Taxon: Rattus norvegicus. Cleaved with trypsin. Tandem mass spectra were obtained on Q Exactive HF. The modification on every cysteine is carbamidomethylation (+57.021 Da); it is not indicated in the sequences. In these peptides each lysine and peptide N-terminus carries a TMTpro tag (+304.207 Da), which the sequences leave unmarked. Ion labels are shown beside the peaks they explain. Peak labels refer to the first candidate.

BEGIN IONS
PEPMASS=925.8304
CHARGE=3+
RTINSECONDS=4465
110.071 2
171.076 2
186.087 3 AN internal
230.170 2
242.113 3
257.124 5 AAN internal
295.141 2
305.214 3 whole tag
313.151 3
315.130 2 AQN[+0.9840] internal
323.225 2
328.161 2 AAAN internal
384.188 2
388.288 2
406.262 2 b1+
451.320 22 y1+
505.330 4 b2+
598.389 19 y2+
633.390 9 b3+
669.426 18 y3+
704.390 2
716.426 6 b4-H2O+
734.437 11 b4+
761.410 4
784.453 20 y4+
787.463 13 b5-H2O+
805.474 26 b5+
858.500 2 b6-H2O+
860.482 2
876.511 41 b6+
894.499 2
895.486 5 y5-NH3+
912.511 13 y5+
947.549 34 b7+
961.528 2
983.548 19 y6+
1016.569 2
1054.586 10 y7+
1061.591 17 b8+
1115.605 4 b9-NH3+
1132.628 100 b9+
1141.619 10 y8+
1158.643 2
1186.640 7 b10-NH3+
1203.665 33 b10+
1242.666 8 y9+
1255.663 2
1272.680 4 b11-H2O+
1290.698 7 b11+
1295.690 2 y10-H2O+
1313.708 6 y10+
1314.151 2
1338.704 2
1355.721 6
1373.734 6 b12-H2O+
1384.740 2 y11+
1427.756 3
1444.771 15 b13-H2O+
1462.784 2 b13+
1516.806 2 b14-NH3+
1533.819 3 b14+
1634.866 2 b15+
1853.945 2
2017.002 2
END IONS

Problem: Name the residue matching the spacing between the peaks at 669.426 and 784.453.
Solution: That is a gap of 115.027, so it matches asparagine (N) with deamidation (residue mass 115.027).

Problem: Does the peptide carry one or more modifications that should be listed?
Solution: Yes, the peptide is modified: deamidation on N20.

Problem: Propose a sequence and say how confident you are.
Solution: TVQTAAANAASTAATSAAQN[+0.9840]AFK - 99%

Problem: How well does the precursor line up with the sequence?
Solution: Calculated m/z: 925.8305; error: -0.1 ppm.

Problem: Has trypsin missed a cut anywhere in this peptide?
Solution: It has none.

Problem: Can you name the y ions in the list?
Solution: y1, y2, y3, y4, y5, y6, y7, y8, y9, y10 and y11.

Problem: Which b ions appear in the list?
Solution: b1, b2, b3, b4, b5, b6, b7, b8, b9, b10, b11, b13, b14 and b15.